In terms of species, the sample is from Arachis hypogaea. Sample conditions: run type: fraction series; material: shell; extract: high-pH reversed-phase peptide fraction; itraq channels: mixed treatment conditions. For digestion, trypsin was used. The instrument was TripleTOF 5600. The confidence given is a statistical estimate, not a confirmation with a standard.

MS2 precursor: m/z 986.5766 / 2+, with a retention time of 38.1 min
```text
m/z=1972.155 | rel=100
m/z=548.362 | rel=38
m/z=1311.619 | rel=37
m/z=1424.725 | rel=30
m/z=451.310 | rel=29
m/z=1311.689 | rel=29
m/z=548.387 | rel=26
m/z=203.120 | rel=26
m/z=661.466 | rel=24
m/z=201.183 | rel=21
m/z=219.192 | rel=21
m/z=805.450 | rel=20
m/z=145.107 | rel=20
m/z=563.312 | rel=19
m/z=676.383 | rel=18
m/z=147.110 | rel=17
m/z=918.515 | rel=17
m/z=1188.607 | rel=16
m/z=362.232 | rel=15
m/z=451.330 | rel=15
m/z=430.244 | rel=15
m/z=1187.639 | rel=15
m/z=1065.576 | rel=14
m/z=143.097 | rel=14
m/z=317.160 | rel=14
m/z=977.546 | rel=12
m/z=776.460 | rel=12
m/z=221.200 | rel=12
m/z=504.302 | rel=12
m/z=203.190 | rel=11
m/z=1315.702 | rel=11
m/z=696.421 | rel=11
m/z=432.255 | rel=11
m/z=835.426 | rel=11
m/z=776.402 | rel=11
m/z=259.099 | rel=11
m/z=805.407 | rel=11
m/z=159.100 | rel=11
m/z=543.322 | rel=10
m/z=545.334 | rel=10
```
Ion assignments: 451.310 -> y(1) +K[+304.2054] | 548.362 -> y(2) +P | 661.466 -> y(3) +I | 362.232 -> b(1) +[+304.2054]-G | 563.312 -> b(3) +SN | 676.383 -> b(4) +I | 805.450 -> b(5) +E | 918.515 -> b(6) +L | 1065.576 -> b(7) +F | 1311.619 -> b(9) +MD | 1424.725 -> b(10) +I | 977.546 -> p-18^2
Possible sequences:
1. [+304.2054]-GSNIELFMDIPK[+304.2054] (99%)
Modifications: an iTRAQ 8-plex tag on the N-terminus and an iTRAQ 8-plex tag on K12
Elemental formula: C75[13C]14H146N20[15N]2O25S
Share of listed intensity explained: 35%
Cleavages seen: 9 of 11
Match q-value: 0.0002
Neutral mass: 1971.139 Da